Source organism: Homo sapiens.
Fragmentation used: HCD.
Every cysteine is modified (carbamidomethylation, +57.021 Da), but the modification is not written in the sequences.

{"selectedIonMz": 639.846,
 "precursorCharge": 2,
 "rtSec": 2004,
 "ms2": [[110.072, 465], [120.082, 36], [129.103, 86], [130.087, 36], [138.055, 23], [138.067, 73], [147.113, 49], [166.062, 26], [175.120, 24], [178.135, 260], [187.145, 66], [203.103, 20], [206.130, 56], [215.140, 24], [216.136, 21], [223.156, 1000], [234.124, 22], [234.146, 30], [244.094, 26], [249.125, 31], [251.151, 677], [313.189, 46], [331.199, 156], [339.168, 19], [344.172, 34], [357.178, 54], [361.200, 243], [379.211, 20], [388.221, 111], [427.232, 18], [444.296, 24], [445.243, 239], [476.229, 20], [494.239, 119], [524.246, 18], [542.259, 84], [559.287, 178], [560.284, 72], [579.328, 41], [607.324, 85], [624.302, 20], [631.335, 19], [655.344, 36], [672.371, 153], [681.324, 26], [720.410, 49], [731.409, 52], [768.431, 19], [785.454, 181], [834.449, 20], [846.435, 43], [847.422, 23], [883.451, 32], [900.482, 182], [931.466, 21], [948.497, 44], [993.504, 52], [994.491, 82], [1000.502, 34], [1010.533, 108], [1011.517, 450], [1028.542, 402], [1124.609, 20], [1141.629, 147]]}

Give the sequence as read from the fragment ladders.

The precursor ion at m/z 639.846 carries charge 2+, so its neutral mass is 1277.677 Da.

Here is the y series, read from the C-terminus and starting from water plus a proton (19.018):
y1 147.113: +128.095 = K
y2 234.146: +87.033 = S
y3 331.199: +97.053 = P
y4 388.221: +57.022 = G
y5 445.243: +57.022 = G
y6 559.287: +114.044 = N
y7 672.371: +113.084 = L/I
y8 785.454: +113.083 = L/I
y9 900.482: +115.028 = D
y10 1028.542: +128.060 = Q
y11 1141.629: +113.087 = L/I
Intact peptide (MH+) less the final y ion: 137.06 = H

b-ion series, N-terminus onward, starting at 1.007 (a proton):
b2 251.151: +250.144 = a mass that would fit H + L/I
b3 379.211: +128.060 = Q
b4 494.239: +115.028 = D
b5 607.324: +113.085 = L/I
b6 720.410: +113.086 = L/I
b7 834.449: +114.039 = N
b 948.497: +114.048 = maybe N, or G + G
The whole peptide (MH+ - H2O) lies 312.18 above the last b ion, matching a stretch that the mass alone does not identify

We match the spectrum to HIQDILNGGPSK, calculated mass 1277.673 Da. The ladders do not distinguish L from I.

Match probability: 99%
Ions assigned: a2 = 223.156, b2 = 251.151, immonium H = 110.072, y10-NH3 = 1011.517, y10 = 1028.542, b3-H2O = 361.200, y5 = 445.243, y9 = 900.482, y8 = 785.454, y6 = 559.287, y3 = 331.199, y7 = 672.371, y11 = 1141.629, b4 = 494.239, y4 = 388.221, y10-H2O = 1010.533, y1-H2O = 129.103, b5 = 607.324, y6-NH3 = 542.259, IQD internal = 357.178, y1 = 147.113, b6 = 720.410, y3-H2O = 313.189, b9 = 948.497, a5 = 579.328, y1-NH3 = 130.087, y7-NH3 = 655.344, y9-NH3 = 883.451, y2 = 234.146, QD internal = 244.094, b9-NH3 = 931.466, y2-H2O = 216.136, b3 = 379.211, b7 = 834.449, b4-H2O = 476.229, y11-NH3 = 1124.609, y8-NH3 = 768.431, precursor-NH3++ = 631.335, y5-H2O = 427.232